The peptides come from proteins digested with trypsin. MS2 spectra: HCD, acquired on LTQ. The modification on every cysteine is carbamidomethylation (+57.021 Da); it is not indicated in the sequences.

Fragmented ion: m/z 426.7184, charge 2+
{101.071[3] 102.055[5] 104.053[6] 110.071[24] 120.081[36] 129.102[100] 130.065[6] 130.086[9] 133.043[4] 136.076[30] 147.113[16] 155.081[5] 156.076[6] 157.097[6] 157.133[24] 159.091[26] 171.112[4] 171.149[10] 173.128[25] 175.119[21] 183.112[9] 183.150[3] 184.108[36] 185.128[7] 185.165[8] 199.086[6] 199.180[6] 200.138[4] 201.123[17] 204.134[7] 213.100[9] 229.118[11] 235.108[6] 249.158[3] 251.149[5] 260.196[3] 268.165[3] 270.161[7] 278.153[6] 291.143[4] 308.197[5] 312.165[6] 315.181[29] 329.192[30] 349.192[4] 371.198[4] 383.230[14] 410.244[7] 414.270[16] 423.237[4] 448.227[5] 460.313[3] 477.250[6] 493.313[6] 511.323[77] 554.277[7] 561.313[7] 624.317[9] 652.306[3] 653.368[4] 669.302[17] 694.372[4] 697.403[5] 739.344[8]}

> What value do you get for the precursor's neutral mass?
851.422 Da, the result of (m/z minus 1.00728) times 2.

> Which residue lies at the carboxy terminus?
Lysine, written K.

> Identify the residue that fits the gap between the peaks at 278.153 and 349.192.
Between the peaks lies a gap of 71.039, matching alanine (A), for which the residue mass is 71.037.

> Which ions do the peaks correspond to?
129.10 [y1-H2O], 120.08 [imm. F], 201.12 [a2], 147.11 [y1], 229.12 [b2], 624.32 [y6], 130.09 [y1-NH3], 739.34 [y7], 104.05 [imm. M], 278.15 [y2], 477.25 [y5], 349.19 [y3]

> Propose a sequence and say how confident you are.
LDFGAAMK, confident